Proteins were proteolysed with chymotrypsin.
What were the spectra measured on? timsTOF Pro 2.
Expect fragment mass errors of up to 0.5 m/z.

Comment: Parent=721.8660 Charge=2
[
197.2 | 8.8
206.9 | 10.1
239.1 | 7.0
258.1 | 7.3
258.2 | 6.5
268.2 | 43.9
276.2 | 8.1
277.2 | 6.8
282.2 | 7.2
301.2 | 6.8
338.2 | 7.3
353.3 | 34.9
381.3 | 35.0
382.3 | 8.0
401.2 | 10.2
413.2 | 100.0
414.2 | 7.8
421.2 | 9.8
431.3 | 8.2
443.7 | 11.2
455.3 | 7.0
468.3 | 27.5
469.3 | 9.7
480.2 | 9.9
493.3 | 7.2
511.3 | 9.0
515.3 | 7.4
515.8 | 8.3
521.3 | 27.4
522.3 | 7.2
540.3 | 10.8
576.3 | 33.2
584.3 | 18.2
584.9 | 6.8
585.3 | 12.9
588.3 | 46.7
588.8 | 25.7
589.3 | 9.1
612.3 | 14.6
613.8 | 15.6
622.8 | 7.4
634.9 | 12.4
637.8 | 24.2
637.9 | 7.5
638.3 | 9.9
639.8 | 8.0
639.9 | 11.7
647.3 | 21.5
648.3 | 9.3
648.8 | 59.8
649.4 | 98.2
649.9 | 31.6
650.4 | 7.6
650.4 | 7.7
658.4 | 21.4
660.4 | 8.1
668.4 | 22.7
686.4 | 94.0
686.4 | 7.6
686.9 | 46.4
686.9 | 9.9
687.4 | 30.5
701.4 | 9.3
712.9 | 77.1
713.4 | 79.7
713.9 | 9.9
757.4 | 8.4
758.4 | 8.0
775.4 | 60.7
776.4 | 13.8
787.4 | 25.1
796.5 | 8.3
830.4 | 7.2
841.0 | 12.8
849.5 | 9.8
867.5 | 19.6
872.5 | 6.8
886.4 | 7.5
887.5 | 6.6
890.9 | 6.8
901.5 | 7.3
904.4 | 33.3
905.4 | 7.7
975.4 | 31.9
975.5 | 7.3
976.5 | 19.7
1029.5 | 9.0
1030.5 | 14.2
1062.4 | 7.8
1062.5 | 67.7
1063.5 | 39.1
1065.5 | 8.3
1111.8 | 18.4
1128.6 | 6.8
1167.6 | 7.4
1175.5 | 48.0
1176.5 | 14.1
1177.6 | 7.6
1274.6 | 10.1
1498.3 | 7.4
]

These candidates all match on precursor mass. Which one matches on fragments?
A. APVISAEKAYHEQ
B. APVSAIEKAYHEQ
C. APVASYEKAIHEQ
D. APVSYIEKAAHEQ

Selected: A, APVISAEKAYHEQ. Counting the matched b and y ions gives 24 for A, 20 for B, 14 for C and 14 for D.

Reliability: high
Labelled peaks: {"y2-H2O": 258.1, "b3": 268.2, "y2": 276.2, "a4": 353.3, "b4": 381.3, "b4 isotope": 382.3, "y3": 413.2, "y3 isotope": 414.2, "y7-H2O++": 443.7, "b5": 468.3, "b5 isotope": 469.3, "a6": 511.3, "b10++": 515.8, "b6-H2O": 521.3, "y4": 576.3, "b11++": 584.3, "y10++": 588.3, "y11++": 637.8, "y5": 647.3, "y5 isotope": 648.3, "b12++": 648.8, "b7": 668.4, "y12++": 686.4, "precursor-H2O++": 712.9, "y6-H2O": 757.4, "y6": 775.4, "y6 isotope": 776.4, "b8": 796.5, "b9-H2O": 849.5, "b9": 867.5, "y7-H2O": 886.4, "y7": 904.4, "y7 isotope": 905.4, "y8": 975.4, "b10": 1030.5, "y9": 1062.5, "y9 isotope": 1063.5, "b11": 1167.6, "y10": 1175.5, "y10 isotope": 1176.5, "y11": 1274.6}